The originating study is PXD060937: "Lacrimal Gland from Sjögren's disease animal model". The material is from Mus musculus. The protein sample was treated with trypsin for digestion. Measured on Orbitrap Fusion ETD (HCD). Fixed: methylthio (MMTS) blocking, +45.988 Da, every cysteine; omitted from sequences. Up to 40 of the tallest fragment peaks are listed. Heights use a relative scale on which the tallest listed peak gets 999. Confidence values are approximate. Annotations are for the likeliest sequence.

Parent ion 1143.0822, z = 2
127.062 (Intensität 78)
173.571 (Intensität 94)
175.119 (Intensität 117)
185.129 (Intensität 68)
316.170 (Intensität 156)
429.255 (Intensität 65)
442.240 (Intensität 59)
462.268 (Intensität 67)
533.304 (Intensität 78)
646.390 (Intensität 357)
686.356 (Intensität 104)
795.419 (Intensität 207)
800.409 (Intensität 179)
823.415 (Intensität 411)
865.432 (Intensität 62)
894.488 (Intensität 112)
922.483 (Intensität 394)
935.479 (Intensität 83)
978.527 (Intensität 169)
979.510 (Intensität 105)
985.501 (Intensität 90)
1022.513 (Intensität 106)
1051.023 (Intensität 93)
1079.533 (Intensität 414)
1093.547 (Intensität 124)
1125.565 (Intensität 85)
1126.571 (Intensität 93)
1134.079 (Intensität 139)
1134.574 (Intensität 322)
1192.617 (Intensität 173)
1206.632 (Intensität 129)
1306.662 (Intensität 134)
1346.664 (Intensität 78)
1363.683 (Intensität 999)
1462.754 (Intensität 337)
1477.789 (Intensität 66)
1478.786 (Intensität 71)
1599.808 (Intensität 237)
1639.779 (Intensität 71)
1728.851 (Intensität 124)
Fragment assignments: {"y1": 175.119, "b2": 185.129, "b3": 316.170, "b4": 429.255, "y4": 462.268, "y5": 533.304, "y6": 646.390, "b6": 686.356, "a7": 795.419, "y16++": 800.409, "b7": 823.415, "a8": 894.488, "b8": 922.483, "y9": 935.479, "b9": 979.510, "y19++": 985.501, "y10": 1022.513, "y20++": 1051.023, "y11": 1079.533, "b10": 1093.547, "precursor-H2O++": 1134.079, "precursor-NH3++": 1134.574, "y12": 1192.617, "b11": 1206.632, "y13": 1306.662, "y14-NH3": 1346.664, "y14": 1363.683, "y15": 1462.754, "y16": 1599.808, "b16": 1639.779, "y17": 1728.851}
Leading candidate: LAMLQEHVGNLGSSSDLASTVR
Est. probability: 0.99
Next best: none in contention
Modified residues: none
Chemical formula: C95H161N29O34S
Calculated monoisotopic mass: 2284.1481 Da
Mass error: +0.7 ppm
Cleavages seen: 16 of 21
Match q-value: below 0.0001
Taxon: Mus musculus
Measured neutral mass: 2284.150 Da
Residues the ladder does not order: L1-A2, S14-D16, S19-V21